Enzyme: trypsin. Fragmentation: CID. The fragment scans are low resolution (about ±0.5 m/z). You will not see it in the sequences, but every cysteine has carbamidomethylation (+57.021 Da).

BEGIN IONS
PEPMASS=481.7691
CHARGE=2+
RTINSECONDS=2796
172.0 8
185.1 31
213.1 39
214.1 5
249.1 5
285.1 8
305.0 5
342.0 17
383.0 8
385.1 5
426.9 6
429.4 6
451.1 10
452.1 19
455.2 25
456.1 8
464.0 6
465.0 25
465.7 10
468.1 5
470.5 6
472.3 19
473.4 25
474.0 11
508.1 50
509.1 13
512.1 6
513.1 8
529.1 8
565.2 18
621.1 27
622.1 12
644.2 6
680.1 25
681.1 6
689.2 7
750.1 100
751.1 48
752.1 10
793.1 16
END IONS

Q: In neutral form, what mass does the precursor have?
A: 961.524 Da. Working: subtract the proton mass 1.00728 from the m/z, then multiply by 2.

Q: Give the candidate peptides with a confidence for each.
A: LVELGFER
Match probability: 98%

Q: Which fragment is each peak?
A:
y(6): 750.1
y(4): 508.1
y(6) iso1: 751.1
b(2): 213.1
a(2): 185.1
y(5): 621.1
b(4): 455.2
b(3): 342.0
y(4) iso1: 509.1
y(5) iso1: 622.1
y(3): 451.1
b(4) iso1: 456.1
b(5): 512.1